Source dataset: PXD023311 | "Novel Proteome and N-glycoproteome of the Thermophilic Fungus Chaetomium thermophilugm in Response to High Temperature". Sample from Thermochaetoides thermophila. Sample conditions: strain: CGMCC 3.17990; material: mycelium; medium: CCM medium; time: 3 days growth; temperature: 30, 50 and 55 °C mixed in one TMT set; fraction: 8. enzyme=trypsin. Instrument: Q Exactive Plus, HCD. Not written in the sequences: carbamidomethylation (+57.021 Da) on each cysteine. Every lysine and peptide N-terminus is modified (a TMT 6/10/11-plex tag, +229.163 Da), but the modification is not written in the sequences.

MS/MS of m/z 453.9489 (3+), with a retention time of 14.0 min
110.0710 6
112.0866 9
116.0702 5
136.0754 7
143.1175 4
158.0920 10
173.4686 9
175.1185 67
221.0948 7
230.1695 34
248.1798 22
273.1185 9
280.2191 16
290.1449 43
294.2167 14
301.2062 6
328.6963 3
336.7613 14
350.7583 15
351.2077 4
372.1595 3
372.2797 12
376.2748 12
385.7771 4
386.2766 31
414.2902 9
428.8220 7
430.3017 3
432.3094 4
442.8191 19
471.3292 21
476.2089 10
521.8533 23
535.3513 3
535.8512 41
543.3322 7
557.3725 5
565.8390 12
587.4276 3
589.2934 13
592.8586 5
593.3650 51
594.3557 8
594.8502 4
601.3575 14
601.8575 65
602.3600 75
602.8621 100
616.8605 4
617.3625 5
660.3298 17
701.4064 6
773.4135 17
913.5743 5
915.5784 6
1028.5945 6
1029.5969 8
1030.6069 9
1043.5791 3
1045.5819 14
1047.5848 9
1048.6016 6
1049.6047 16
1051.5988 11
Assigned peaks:
175.1185  y1+ +R
290.1449  y2+ +D
476.2089  y4+ +GE
589.2934  y5+ +L
660.3298  y6+ +A
773.4135  y7+ +L
587.4276  b1+ +K
294.2167  b1++
350.7583  b2++ +L
386.2766  b3++ +A
442.8191  b4++ +L
471.3292  b5++ +G
535.8512  b6++ +E
593.3650  b7++ +D
158.0920  y1-NH3+
273.1185  y2-NH3+
112.0866  immonium R-NH3
230.1695  tag ion
Leading candidate: KLALGEDR, probability 99%
PTMs: only the fixed ones; Monoisotopic mass: 1358.8287 Da; Precursor error: -2.8 ppm; Bond coverage: 7 of 7; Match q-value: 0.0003; Source protein: Mitochondrial exoribonuclease II-like protein (CTHT_0059740, G0SEU5); Protein positions: 572-579; Taxon: Chaetomium thermophilum